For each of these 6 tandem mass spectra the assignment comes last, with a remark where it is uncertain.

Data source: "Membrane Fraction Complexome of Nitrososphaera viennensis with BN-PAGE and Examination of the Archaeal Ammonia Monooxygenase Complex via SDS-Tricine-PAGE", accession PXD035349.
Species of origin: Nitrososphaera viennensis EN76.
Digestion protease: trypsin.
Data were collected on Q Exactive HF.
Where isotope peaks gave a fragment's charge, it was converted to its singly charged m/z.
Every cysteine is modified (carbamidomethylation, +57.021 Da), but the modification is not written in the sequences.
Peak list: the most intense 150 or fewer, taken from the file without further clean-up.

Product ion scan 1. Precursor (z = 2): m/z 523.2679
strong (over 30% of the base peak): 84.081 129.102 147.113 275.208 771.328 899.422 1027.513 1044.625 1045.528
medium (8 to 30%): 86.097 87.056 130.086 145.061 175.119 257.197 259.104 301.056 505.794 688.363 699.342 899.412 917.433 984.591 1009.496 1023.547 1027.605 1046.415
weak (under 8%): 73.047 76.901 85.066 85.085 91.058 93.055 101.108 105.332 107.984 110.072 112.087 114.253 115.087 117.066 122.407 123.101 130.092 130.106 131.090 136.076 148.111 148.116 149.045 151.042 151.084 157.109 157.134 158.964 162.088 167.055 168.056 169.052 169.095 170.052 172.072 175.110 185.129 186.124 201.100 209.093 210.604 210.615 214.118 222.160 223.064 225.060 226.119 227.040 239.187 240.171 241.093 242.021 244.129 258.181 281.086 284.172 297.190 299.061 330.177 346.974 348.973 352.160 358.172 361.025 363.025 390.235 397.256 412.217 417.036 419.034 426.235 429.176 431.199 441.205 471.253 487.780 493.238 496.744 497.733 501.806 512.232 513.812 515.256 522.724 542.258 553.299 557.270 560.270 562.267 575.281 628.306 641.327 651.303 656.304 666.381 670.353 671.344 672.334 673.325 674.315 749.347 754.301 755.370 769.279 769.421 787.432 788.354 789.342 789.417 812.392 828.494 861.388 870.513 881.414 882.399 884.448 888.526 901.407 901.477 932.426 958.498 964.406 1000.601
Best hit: SGNVIYDKK, carrying a sodium ion in place of a proton (+21.982 Da) at an undetermined site (prob. 90%)
Fragment ions: 84.081: imm K-NH3, 85.085: imm K-NH3 isotope, 86.097: imm L/I, 87.056: imm N, 101.108: imm K, 117.066: a2, 129.102: y1-H2O, 130.086: y1-NH3, 130.106: y1-H2O isotope, 131.090: y1-NH3 isotope, 136.076: imm Y, 145.061: b2, 147.113: y1, 148.116: y1 isotope, 241.093: b3-H2O, 257.197: y2-H2O, 258.181: y2-NH3, 259.104: b3, 275.208: y2, 330.177: a4, 358.172: b4, 412.217: y3, 429.176: int. YD[+21.9819]K, 441.205: b8-H2O^2, 471.253: b5, 542.258: int. IYD[+21.9819]K, 557.270: y4-H2O, 575.281: y4, 670.353: y5-H2O, 671.344: y5-NH3, 688.363: y5, 754.301: b7-NH3, 769.421: y6-H2O, 771.328: b7, 787.432: y6, 881.414: b8-H2O, 882.399: b8-NH3, 884.448: y7-NH3, 899.422: b8, 901.477: y7, 958.498: y8, 1045.528: prec

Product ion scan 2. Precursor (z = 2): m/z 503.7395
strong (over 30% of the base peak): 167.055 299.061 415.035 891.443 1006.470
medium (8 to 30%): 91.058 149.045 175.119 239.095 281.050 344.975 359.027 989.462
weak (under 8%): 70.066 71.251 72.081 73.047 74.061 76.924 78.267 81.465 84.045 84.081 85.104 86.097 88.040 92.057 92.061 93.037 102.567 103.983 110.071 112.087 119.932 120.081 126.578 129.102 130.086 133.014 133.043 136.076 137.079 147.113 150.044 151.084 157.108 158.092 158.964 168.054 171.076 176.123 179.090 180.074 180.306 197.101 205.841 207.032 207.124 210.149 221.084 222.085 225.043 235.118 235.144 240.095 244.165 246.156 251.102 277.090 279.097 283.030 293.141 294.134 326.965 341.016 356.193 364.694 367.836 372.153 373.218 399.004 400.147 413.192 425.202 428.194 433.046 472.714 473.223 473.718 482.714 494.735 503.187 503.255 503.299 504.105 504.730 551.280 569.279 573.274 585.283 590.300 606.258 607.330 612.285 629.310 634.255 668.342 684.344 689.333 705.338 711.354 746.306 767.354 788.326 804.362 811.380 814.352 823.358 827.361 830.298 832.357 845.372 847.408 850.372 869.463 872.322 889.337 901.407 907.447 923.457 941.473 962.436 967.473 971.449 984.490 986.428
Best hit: no reliable match

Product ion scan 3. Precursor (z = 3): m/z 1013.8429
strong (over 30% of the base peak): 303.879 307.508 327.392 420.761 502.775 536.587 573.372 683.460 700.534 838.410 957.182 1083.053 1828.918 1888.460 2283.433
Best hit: no reliable match

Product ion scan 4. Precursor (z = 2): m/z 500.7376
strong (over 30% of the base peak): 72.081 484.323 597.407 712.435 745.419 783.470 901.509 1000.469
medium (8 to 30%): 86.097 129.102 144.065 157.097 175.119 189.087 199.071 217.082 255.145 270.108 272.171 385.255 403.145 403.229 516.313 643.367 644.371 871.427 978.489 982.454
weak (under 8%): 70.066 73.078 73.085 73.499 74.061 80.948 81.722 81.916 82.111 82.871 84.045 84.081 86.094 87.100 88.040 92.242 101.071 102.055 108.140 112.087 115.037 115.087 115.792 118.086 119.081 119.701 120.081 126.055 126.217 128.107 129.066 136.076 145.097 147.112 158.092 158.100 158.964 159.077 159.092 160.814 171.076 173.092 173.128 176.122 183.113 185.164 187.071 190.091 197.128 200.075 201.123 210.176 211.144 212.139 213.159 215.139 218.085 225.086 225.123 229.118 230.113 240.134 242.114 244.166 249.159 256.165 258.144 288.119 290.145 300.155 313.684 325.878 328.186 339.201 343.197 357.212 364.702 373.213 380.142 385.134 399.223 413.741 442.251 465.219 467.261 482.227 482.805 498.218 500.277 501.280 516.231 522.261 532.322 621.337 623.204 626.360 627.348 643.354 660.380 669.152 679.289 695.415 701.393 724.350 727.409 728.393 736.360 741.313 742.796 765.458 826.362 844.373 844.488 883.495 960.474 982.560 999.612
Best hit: no confident match

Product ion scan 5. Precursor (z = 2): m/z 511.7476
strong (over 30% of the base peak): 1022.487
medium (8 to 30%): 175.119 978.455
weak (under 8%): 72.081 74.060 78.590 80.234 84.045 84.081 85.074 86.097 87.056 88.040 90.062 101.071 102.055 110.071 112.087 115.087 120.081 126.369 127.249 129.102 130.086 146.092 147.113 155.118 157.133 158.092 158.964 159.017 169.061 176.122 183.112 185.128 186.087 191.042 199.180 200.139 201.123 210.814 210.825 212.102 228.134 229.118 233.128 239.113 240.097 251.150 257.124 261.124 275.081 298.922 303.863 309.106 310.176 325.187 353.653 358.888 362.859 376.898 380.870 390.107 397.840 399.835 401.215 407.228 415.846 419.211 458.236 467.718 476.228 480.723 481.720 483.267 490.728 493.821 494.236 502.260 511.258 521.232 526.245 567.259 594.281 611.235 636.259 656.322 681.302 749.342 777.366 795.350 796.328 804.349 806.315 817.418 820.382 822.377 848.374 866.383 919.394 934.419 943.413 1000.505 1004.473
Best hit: no peptide assigned

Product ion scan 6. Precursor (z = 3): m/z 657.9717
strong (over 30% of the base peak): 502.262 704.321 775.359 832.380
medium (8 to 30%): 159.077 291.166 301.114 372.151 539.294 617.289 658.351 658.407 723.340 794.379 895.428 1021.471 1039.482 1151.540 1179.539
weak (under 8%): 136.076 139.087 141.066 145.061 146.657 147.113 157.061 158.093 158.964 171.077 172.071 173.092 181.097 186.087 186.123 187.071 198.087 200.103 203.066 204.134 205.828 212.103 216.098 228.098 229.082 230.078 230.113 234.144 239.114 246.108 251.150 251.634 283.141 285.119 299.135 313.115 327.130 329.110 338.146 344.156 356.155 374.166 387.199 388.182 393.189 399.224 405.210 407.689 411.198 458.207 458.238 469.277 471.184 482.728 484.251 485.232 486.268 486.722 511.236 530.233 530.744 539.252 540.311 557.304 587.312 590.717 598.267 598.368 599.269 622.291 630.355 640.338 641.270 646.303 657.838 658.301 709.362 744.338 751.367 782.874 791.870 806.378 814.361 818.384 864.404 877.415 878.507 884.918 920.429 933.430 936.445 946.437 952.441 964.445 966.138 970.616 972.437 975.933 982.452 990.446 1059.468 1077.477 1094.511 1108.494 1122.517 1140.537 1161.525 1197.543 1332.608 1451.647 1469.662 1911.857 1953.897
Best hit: ADNAIHTATSGTGASDPNSGK (prob. 99%)
Fragment ions: 145.061: int. SG, 147.113: y1, 158.093: int. NA-CO, 159.077: a2, 173.092: int. TA, 186.087: int. NA, 186.123: y2-H2O, 187.071: b2, 198.087: int. GTG-H2O, 203.066: int. SD, 204.134: y2, 212.103: int. PN, 216.098: int. GTG, 228.098: int. TSG-H2O, 230.078: int. DN, 230.113: int. TGA, 239.114: int. HT, 246.108: int. TSG, 251.150: int. IH, 251.634: y5^2, 291.166: y3, 299.135: int. PNS, 301.114: b3, 327.130: int. DPN, 344.156: a4, 356.155: int. PNSG, 372.151: b4, 387.199: y4-H2O, 388.182: y8^2, 405.210: y4, 407.689: y9-H2O^2, 411.198: int. HTAT, 458.207: y10-H2O^2, 482.728: b10-H2O^2, 484.251: y5-H2O, 485.232: b5, 486.722: y11-H2O^2, 502.262: y5, 511.236: b11-H2O^2, 530.233: y12-H2O^2, 617.289: y6, 622.291: b6, 704.321: y7, 723.340: b7, 744.338: y16^2, 775.359: y8, 791.870: y17-H2O^2, 794.379: b8, 814.361: y9-H2O, 832.380: y9, 877.415: b9-H2O, 884.918: y19-NH3^2, 895.428: b9, 933.430: y10, 964.445: b10-H2O, 972.437: y11-H2O, 982.452: b10, 990.446: y11, 1021.471: b11-H2O, 1039.482: b11, 1059.468: y12-H2O, 1077.477: y12, 1122.517: b12-H2O, 1140.537: b12, 1179.539: b13-H2O, 1197.543: b13, 1332.608: y15-H2O, 1469.662: y16-H2O